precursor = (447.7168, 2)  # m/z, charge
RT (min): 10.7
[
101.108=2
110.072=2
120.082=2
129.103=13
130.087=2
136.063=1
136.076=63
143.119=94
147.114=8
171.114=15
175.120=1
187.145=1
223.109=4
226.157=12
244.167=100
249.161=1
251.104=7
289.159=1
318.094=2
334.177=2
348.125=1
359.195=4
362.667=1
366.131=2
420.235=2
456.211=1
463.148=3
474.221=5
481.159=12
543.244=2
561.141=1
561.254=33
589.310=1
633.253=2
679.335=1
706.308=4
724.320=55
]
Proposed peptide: GLYSDDPK
Probability: 99%
PTMs: none | Error: +6.7 ppm | Share of listed intensity explained: 96% | Bonds covered: 6 of 7 | Measured neutral mass: 893.419 Da | Residues the ladder does not order: G1-L2
Fragment assignments: y2+ 244.167; a2+ 143.119; Imm-Y 136.076; y6+ 724.320; y5+ 561.254; b2+ 171.114; y1-H2O+ 129.103; y2-H2O+ 226.157; internal YSDD 481.159; y1+ 147.114; internal YS 251.104; y4+ 474.221; y6-H2O+ 706.308; y3+ 359.195; internal YS-CO 223.109; internal SDD 318.094; b6-H2O+ 633.253; Imm-K 101.108; y1-NH3+ 130.087; internal YSD 366.131; b3+ 334.177; y5-H2O+ 543.244; y6++ 362.667; y4-H2O+ 456.211

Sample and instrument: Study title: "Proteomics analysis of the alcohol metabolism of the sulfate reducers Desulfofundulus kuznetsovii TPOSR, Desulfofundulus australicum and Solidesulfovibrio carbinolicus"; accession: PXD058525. Digestion of the proteins employed trypsin. The instrument was Orbitrap Exploris 480, and the fragmentation method was HCD.